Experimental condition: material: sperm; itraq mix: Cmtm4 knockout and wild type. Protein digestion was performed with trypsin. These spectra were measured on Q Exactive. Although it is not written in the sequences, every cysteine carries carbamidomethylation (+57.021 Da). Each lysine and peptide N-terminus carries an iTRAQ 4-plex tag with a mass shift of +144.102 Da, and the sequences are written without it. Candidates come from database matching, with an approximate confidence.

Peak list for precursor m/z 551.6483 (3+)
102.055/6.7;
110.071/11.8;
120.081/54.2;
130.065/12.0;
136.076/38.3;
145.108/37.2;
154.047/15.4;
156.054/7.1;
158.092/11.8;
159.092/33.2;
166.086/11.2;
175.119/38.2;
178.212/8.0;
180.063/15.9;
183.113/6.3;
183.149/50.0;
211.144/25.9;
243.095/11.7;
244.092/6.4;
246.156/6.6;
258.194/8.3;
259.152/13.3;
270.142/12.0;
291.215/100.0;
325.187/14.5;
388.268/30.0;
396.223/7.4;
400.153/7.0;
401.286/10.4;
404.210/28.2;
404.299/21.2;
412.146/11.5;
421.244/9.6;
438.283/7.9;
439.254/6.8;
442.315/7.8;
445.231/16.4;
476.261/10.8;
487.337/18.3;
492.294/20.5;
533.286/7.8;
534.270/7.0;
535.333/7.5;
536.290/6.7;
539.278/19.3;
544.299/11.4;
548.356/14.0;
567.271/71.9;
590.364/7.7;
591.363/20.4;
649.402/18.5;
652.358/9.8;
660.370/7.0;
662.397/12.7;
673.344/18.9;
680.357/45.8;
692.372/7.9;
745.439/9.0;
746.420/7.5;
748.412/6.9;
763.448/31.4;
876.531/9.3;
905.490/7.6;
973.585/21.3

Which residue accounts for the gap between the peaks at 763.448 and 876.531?
The peaks are 113.083 apart, matching leucine or isoleucine (L/I) with residue mass 113.084.

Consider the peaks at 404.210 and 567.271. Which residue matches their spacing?
Gap: 163.061 | Match: tyrosine (Y) | Residue mass: 163.063

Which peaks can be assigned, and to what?
  175.12 y1+ +R
  401.29 y3+ +LL
  548.36 y4+ +F
  649.40 y5+ +T
  763.45 y6+ +N
  876.53 y7+ +L
  973.59 y8+ +P
  404.21 b2+ +VC
  567.27 b3+ +Y
  680.36 b4+ +L
  158.09 y1-NH3+
  745.44 y6-H2O+
  746.42 y6-NH3+
  539.28 a3+
  652.36 a4+
  325.19 int PLN
  120.08 Imm-F
  136.08 Imm-Y
  145.11 intact tag

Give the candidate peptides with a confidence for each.
VCYLPLNTFLLR 99%

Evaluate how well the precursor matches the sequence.
-0.7 ppm, based on a calculated m/z of 551.6487.

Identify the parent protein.
FERM, ARHGEF and pleckstrin domain-containing protein 1 (Farp1, F8VPU2), residues 676 to 687.